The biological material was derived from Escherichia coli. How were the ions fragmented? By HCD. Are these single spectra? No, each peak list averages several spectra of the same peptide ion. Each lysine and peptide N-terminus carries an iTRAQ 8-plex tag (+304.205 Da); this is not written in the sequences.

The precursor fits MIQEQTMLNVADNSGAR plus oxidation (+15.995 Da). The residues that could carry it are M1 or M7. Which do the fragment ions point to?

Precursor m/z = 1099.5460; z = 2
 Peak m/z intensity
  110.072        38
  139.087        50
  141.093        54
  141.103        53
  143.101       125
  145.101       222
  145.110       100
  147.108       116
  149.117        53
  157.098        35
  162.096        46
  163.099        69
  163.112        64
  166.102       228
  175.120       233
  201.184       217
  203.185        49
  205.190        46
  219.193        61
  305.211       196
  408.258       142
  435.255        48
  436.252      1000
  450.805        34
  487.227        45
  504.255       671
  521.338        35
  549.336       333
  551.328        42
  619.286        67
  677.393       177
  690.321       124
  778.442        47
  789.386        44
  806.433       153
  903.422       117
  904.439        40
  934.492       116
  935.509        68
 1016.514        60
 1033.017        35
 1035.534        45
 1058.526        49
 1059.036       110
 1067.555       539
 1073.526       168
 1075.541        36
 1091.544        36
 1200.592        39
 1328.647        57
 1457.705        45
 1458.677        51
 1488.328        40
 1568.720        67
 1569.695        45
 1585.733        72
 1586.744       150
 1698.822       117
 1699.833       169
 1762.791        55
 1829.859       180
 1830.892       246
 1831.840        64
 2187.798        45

Fits M7, not M1: b1 at 436.252, b2 at 549.336 and b3 at 677.393. M7 bears the modification, and the peptide is MIQEQTM(ox)LNVADNSGAR.

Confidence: 99%
Explained peaks: y1 at 175.120, cleaved tag at 305.211, a1 at 408.258, b1 at 436.252, y5-NH3 at 487.227, y5 at 504.255, a2 at 521.338, b2 at 549.336, y6 at 619.286, b3 at 677.393, y7 at 690.321, a4 at 778.442, y8 at 789.386, b4 at 806.433, y9 at 903.422, y9 iso1 at 904.439, b5 at 934.492, b5 iso1 at 935.509, y10 at 1016.514, b6 at 1035.534, parent-CH4SO 2+ at 1067.555, y12-CH4SO at 1200.592, y13-CH4SO at 1328.647, y14-CH4SO at 1457.705, y16-CH4SO at 1698.822, y16-CH4SO iso1 at 1699.833, y16 at 1762.791